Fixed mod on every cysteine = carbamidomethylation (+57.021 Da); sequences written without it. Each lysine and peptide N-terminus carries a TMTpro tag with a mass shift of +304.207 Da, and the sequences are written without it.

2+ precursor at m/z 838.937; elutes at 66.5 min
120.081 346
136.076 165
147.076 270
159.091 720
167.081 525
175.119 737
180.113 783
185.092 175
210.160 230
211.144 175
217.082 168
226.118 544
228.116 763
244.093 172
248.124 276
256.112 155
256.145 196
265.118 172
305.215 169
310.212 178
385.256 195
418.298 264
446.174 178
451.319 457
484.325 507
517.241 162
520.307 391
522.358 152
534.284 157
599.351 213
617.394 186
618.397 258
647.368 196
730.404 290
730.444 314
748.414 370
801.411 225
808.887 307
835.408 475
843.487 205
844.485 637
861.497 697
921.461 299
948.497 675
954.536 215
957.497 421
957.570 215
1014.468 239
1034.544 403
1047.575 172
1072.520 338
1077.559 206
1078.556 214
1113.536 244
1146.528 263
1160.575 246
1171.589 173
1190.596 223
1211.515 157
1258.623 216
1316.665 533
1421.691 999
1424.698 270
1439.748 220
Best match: QSPINIDEDLTQ
P(correct): 90%
PTMs: only the fixed ones
Calculated mass: 1675.8589 Da
Bond coverage: 7 of 11
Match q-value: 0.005
Source protein: Receptor-type tyrosine-protein phosphatase zeta (Ptprz1, B9EKR1)
Residues: 61-72
Protein's organism: Mus musculus
Annotated peaks: 147.076 (y1); 248.124 (y2); 305.215 (cleaved tag); 520.307 (b2); 599.351 (b3-H2O); 730.444 (b4); 844.485 (b5); 957.570 (b6); 1316.665 (b9)

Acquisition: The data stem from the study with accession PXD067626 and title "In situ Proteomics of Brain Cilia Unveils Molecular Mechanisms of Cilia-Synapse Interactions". Biological source: Mus musculus. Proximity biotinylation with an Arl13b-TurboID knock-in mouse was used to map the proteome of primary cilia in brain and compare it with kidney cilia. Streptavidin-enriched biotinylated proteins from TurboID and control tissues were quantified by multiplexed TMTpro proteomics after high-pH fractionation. Experimental condition: extract: streptavidin-enriched biotinylated proteins; fraction: fraction 2. The proteins had been digested by trypsin. Fragmentation used: HCD.